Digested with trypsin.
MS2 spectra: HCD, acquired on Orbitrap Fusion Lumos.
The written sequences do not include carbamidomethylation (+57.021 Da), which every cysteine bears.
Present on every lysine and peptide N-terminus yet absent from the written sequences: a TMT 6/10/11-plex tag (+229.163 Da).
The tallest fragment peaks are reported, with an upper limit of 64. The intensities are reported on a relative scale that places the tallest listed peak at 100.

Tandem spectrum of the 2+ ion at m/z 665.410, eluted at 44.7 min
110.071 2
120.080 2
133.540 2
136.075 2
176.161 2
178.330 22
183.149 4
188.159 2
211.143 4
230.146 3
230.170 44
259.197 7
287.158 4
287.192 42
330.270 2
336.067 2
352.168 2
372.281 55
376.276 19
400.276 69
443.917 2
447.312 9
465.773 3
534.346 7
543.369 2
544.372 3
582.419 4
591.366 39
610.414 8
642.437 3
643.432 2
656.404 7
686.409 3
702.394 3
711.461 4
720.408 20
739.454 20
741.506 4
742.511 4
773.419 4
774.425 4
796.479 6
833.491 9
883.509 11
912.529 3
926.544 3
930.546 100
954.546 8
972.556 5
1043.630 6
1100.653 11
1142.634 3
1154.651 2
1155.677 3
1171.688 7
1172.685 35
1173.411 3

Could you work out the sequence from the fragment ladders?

The precursor ion (m/z 665.410, charge 2+) has a neutral mass of 1328.805 Da.

Beginning at water plus a proton (19.018), read the y ions from the C-terminus:
y1 376.276: +357.258 = K(+229.16)
y2 447.312: +71.036 = A
y3 534.346: +87.034 = S
y4 591.366: +57.020 = G
y5 720.408: +129.042 = E
y6 833.491: +113.083 = L/I
y7 930.546: +97.055 = P
y8 1043.630: +113.084 = L/I
Delta mass, final y ion to intact peptide (MH+): 286.18 = G with the terminal +229.16

b series, read from the N-terminus, beginning at a proton (1.007):
b1 287.192: +286.185 = G with the terminal +229.16
b2 400.276: +113.084 = L/I
b4 610.414: +210.138 = a mass that would fit L/I + P
b5 739.454: +129.040 = E
b6 796.479: +57.025 = G
b7 883.509: +87.030 = S
b8 954.546: +71.037 = A
Whole peptide (MH+, less water) minus the last b ion: 357.26 = K(+229.16)

The spectrum matches GLPLEGSAK, whose calculated mass is 1328.807 Da. Caveat: nothing in these steps tells L from I.

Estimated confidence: firm
Assigned peaks: 376.276 -> y1+, 447.312 -> y2+, 534.346 -> y3+, 591.366 -> y4+, 720.408 -> y5+, 833.491 -> y6+, 930.546 -> y7+, 465.773 -> y7++, 1043.630 -> y8+, 287.192 -> b1+, 400.276 -> b2+, 610.414 -> b4+, 739.454 -> b5+, 796.479 -> b6+, 883.509 -> b7+, 954.546 -> b8+, 702.394 -> y5-H2O+, 912.529 -> y7-H2O+, 259.197 -> a1+, 372.281 -> a2+, 582.419 -> a4+, 711.461 -> a5+, 926.544 -> a8+, 656.404 -> p-H2O++, 183.149 -> internal LP-CO, 211.143 -> internal LP, 230.170 -> whole tag